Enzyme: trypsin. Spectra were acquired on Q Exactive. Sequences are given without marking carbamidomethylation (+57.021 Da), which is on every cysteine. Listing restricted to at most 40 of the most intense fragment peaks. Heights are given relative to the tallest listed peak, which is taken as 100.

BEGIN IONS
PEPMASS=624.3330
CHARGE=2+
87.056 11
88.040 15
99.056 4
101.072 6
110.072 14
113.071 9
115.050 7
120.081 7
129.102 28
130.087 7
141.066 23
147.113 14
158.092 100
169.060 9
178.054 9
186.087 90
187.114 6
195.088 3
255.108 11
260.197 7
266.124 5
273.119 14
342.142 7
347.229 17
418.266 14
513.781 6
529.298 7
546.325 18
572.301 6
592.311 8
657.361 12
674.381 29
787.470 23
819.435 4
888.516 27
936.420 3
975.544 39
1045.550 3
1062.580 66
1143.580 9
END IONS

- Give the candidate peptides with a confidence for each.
  NASSTLQQASLK
How sure: confident, 99%

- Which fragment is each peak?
  147.11 = y1, 260.20 = y2, 347.23 = y3, 418.27 = y4, 546.33 = y5, 674.38 = y6, 787.47 = y7, 888.52 = y8, 975.54 = y9, 1062.58 = y10, 186.09 = b2, 273.12 = b3, 129.10 = y1-H2O, 130.09 = y1-NH3, 529.30 = y5-NH3, 657.36 = y6-NH3, 1045.55 = y10-NH3, 169.06 = b2-NH3, 255.11 = b3-H2O, 342.14 = b4-H2O, 87.06 = a1, 158.09 = a2, 101.07 = imm Q

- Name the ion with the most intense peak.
  For m/z 158.092, the assignment is a2: the first 2 residues (NA), charge 1+, minus CO.

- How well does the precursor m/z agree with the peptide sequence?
  That is an error of -0.2 ppm, since the calculated m/z is 624.3331.